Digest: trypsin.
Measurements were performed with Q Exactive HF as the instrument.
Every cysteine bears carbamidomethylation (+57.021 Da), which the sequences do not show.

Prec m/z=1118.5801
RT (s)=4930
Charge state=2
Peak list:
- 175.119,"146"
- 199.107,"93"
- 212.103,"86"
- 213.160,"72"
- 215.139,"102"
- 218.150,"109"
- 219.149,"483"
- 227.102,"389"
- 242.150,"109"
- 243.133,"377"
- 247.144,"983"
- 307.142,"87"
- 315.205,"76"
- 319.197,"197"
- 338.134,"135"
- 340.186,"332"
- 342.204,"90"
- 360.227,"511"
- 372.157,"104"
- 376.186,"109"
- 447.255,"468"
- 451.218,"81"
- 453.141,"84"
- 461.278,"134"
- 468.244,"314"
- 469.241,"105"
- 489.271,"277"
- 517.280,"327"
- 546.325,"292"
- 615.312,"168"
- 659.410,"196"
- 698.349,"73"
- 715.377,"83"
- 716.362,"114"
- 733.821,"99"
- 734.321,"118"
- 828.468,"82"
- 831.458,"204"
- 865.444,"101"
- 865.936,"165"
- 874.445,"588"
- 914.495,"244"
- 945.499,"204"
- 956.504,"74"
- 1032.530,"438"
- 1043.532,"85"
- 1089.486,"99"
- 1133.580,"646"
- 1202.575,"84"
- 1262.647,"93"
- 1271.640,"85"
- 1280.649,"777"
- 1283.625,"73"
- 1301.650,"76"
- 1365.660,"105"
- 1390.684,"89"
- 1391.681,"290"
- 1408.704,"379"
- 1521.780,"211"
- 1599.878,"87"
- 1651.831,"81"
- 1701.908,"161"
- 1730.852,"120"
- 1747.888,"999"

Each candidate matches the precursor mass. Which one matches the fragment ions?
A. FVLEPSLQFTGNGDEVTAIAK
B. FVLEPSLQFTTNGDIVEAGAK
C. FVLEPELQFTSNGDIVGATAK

(C)
The b and y ion matches total 8 for A, 7 for B and 18 for C.

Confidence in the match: confident, 99%
Peak labels: 218.15 = y2+ +AK, 319.20 = y3+ +T, 447.26 = y5+ +GA, 546.33 = y6+ +V, 659.41 = y7+ +I, 831.46 = y9+ +GD, 945.50 = y10+ +N, 1032.53 = y11+ +S, 1133.58 = y12+ +T, 1280.65 = y13+ +F, 1408.70 = y14+ +Q, 1521.78 = y15+ +L, 1747.89 = y17+ +PE, 874.45 = y17++, 247.14 = b2+ +FV, 360.23 = b3+ +L, 489.27 = b4+ +E, 956.50 = b8+, 1262.65 = y13-H2O+, 1390.68 = y14-H2O+, 1391.68 = y14-NH3+, 1730.85 = y17-NH3+, 865.44 = y17-H2O++, 865.94 = y17-NH3++, 219.15 = a2+, 461.28 = a4+, 199.11 = EP-CO internal, 213.16 = VL internal, 215.14 = LE-CO internal, 227.10 = EP internal, 242.15 = LQ internal, 243.13 = LE internal, 340.19 = LEP internal, 342.20 = VLE internal, 468.24 = PELQ internal, 615.31 = PELQF internal, 716.36 = PELQFT internal